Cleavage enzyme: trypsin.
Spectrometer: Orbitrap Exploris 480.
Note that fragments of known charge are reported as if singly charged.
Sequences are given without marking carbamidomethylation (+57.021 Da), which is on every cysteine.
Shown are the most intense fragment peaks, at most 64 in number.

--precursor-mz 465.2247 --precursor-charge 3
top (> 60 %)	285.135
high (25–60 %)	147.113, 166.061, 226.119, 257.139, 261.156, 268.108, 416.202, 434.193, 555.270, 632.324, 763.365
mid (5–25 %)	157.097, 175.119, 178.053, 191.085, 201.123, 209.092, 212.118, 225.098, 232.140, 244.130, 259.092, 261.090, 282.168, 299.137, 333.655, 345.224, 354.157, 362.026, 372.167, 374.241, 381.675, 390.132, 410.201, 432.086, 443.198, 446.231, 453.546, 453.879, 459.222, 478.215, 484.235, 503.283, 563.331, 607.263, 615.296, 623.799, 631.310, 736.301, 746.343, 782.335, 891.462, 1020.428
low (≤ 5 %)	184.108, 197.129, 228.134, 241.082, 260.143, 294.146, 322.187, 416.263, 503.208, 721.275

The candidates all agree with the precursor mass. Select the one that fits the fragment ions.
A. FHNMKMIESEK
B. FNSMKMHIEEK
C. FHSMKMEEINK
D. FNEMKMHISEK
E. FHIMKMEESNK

C, namely FHSMKMEEINK.

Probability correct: 99%
Peaks accounted for:
147.113 → y_1
225.098 → internal HS
228.134 → internal IN
241.082 → internal EE-H2O
244.130 → y_2-NH3
257.139 → a_2
259.092 → internal EE
260.143 → internal MK
261.090 → internal ME
261.156 → y_2
285.135 → b_2
354.157 → b_3-H2O
372.167 → b_3
374.241 → y_3
381.675 → b_6^2
390.132 → internal MEE
416.202 → y_10^3
446.231 → y_7^2
459.222 → prec-H2O^3
478.215 → internal SMKM
484.235 → internal HSMK
503.208 → b_4
503.283 → y_4
555.270 → y_9^2
615.296 → y_5-NH3
623.799 → y_10^2
632.324 → y_5
746.343 → y_6-NH3
763.365 → y_6
891.462 → y_7
1020.428 → b_8